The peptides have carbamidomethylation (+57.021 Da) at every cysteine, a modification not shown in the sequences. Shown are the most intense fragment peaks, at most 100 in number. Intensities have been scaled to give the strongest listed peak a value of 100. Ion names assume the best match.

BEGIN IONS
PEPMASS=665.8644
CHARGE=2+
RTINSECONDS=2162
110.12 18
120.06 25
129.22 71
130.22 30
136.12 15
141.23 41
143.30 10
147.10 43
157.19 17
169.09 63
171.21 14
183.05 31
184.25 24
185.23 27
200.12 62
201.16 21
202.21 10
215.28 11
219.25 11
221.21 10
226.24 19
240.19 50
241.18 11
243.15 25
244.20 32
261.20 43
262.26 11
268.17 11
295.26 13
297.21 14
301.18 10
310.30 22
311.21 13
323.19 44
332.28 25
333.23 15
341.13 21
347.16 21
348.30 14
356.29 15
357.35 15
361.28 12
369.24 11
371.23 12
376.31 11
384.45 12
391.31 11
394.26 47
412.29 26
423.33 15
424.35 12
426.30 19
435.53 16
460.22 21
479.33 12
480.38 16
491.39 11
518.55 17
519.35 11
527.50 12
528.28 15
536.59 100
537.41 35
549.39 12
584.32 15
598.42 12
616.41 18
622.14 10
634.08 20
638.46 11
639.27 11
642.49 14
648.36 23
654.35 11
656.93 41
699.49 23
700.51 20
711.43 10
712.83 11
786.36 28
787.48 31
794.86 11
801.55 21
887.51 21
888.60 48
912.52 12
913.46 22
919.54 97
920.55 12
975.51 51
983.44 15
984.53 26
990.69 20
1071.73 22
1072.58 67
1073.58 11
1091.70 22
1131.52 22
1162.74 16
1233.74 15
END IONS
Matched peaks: y1 at 147.10; y3 at 361.28; y5 at 549.39; y9 at 919.54; y10 at 990.69; y11 at 1091.70; y12 at 1162.74; y13 at 1233.74; b2 at 169.09; b3 at 240.19; b4 at 341.13; b5 at 412.29; b8 at 711.43; y1-H2O at 129.22; y2-NH3 at 243.15; b4-H2O at 323.19; b5-H2O at 394.26; a2 at 141.23; precursor-H2O 2+ at 656.93; y9 M+1 at 920.55
Candidates, best first:
#1 PAATAPTTASTTLK - confident, 99%
Elemental formula: C57H99N15O21
Precursor error: +0.2 ppm
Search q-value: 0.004
Observed mass: 1329.714 Da
Cleavage: one end was not made by the enzyme
Order not shown by the fragments: P6-T8, S10-T11, T12-L13

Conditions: Taxon: Salmonella phage SPN3US. Digestion: trypsin. Spectra were acquired on Orbitrap Fusion Lumos. Low-resolution MS/MS; allow 0.5 m/z on fragment masses.